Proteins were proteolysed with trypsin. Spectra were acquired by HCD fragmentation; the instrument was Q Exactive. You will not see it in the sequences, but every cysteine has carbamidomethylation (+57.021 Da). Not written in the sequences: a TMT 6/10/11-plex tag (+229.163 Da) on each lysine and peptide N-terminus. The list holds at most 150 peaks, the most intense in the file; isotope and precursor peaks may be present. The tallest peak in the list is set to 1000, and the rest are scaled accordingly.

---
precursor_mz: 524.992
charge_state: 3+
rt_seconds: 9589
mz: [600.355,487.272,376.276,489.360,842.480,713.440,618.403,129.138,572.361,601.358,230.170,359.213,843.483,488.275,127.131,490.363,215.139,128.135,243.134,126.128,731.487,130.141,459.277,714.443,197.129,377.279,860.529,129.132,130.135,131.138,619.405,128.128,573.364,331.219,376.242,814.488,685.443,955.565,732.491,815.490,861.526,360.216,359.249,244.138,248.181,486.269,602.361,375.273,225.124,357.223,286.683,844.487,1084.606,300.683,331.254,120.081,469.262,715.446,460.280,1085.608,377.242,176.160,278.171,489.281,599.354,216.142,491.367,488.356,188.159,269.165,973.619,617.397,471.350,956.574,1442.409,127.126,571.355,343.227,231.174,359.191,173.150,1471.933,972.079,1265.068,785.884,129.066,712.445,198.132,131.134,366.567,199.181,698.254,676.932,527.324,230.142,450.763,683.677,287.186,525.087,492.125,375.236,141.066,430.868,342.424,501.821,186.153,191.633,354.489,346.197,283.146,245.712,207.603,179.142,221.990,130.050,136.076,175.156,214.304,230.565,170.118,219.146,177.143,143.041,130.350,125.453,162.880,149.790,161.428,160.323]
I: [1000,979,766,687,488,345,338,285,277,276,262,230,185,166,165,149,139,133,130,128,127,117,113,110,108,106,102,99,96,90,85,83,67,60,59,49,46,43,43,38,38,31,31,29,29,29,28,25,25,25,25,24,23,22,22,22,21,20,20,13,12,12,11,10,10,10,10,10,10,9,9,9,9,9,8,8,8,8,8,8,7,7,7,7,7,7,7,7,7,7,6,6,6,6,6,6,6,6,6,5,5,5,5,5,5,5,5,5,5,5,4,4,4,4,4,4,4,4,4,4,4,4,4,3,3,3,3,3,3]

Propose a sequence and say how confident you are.
EQIIELELK
Posterior probability: 99%
Close rivals: nothing close

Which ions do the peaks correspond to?
y1 (376.28) | y2 (489.36) | y3 (618.40) | y4 (731.49) | y5 (860.53) | y6 (973.62) | b1 (359.21) | b2 (487.27) | b3 (600.36) | b4 (713.44) | b5 (842.48) | b6 (955.57) | b7 (1084.61) | y1-NH3 (359.25) | y2-H2O (471.35) | b2-H2O (469.26) | a1 (331.22) | a2 (459.28) | a3 (572.36) | a4 (685.44) | a5 (814.49) | internal-IE-CO (215.14) | internal-IE-H2O (225.12) | internal-IE (243.13) | tag ion (230.17) | reporter ion (126.13) | reporter ion (127.13) | reporter ion (127.13) | reporter ion (128.13) | reporter ion (128.14) | reporter ion (129.13) | reporter ion (129.14) | reporter ion (130.14) | reporter ion (130.14) | reporter ion (131.13) | reporter ion (131.14) | internal-IE-CO 13C (216.14) | tag ion 13C (231.17) | internal-IE 13C (244.14) | b1 13C (360.22) | y1 13C (377.28) | a2 13C (460.28) | b2 13C (488.28) | b2 13C2 (489.28) | y2 13C (490.36) | y2 13C2 (491.37) | a3 13C (573.36) | b3 13C (601.36) | b3 13C2 (602.36) | y3 13C (619.41) | b4 13C (714.44) | b4 13C2 (715.45) | y4 13C (732.49) | a5 13C (815.49) | b5 13C (843.48) | b5 13C2 (844.49) | y5 13C (861.53) | b6 13C (956.57) | b7 13C (1085.61)

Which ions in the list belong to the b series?
b1, b2, b3, b4, b5, b6 and b7.

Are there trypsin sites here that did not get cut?
Zero.

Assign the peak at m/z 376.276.
It is y1 at m/z 376.276: the last residue (K), charge 1+.

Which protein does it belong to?
Stalled ribosome sensor GCN1 (GCN1, Q92616), residues 803 to 811.